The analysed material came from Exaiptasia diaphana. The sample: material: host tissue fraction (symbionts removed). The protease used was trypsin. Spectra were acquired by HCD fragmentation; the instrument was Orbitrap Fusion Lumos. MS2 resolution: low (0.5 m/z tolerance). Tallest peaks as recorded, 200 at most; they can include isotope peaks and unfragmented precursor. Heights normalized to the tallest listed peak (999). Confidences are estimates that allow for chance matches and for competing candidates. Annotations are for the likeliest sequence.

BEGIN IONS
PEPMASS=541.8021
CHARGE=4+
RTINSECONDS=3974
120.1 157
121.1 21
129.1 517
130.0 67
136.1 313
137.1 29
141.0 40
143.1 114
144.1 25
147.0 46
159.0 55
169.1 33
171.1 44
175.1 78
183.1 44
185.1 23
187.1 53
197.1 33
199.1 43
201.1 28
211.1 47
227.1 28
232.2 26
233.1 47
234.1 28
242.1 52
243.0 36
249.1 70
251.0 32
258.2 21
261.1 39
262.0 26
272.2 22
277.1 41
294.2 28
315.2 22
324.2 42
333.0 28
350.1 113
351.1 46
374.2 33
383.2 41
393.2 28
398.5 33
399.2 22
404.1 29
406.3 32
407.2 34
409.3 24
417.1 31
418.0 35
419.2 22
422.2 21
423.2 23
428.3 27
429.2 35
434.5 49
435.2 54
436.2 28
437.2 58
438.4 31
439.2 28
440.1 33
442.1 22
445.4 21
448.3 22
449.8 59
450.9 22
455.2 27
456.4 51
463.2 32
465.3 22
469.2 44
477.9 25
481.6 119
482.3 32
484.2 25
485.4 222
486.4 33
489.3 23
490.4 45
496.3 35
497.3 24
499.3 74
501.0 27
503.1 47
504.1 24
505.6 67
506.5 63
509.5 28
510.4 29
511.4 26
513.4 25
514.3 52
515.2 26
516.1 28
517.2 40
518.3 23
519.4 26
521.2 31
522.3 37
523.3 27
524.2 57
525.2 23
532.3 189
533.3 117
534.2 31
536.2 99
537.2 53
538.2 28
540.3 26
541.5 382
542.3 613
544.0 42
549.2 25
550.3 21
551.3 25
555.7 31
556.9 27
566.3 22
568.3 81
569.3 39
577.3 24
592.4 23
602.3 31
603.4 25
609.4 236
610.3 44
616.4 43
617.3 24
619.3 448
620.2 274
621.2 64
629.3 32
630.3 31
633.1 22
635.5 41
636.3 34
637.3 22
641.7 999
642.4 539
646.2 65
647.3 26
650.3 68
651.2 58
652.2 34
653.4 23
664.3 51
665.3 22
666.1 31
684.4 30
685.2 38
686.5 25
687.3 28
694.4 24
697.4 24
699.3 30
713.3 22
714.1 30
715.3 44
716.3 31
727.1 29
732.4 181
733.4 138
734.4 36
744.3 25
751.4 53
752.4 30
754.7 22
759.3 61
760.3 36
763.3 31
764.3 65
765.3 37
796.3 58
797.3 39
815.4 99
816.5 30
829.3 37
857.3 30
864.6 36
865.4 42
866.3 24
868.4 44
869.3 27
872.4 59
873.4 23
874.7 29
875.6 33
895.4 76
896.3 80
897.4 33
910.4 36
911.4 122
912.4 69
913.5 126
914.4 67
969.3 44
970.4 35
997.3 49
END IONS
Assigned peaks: 437.2 [y3] | 536.2 [y4] | 913.5 [y15 2+] | 609.4 [y15 3+] | 641.7 [y16 3+] | 815.4 [y13 2+ or b14 2+] | 120.1 [immonium F]
Top candidate: IKPPVKEDFIEGFKVFDR
Assignment confidence: probable, 95%
Formula: C103H158N24O27
Monoisotopic mass: 2163.1728 Da
Precursor error: +3.0 ppm
Explained intensity: 14%
Backbone bonds with an ion: 4 of 17
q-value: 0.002
Protein's organism: Exaiptasia diaphana
Order not fixed by the main ion series: I1-K2, P4-K14, F16-R18